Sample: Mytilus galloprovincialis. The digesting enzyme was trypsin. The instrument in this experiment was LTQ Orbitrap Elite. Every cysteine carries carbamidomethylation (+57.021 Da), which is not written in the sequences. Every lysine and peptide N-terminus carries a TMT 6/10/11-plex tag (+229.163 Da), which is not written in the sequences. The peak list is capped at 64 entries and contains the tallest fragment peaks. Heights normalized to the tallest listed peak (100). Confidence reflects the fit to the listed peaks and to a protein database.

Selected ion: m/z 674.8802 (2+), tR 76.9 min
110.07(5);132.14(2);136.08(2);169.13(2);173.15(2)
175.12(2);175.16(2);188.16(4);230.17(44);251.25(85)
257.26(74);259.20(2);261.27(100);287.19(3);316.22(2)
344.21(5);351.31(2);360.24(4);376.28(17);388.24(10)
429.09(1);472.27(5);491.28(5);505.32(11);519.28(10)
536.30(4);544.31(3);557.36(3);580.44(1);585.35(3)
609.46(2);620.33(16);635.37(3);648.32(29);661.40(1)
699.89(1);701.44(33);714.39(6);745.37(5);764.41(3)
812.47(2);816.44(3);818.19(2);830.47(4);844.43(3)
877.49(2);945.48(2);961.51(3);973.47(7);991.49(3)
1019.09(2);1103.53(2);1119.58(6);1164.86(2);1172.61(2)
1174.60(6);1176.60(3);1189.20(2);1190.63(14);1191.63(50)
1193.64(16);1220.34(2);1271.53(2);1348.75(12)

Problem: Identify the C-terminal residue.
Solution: Lysine, i.e. K.

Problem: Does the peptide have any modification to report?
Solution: No, nothing to report.

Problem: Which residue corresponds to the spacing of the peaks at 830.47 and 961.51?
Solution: The gap comes to 131.04. The residue that fits is methionine (M), residue mass 131.04.

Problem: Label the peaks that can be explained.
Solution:
y1+ 376.28
y2+ 505.32
y4+ 701.44
y5+ 830.47
y6+ 961.51
b1+ 287.19
b2+ 388.24
b3+ 519.28
b4+ 648.32
b5+ 745.37
b6+ 844.43
b7+ 973.47
y5-H2O+ 812.47
a1+ 259.20
a2+ 360.24
a3+ 491.28
a4+ 620.33
prec+ 1348.75
cleaved tag 230.17

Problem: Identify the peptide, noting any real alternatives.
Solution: GTMEPVEK, probability 0.99

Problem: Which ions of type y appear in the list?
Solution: y1, y2, y4, y5 and y6.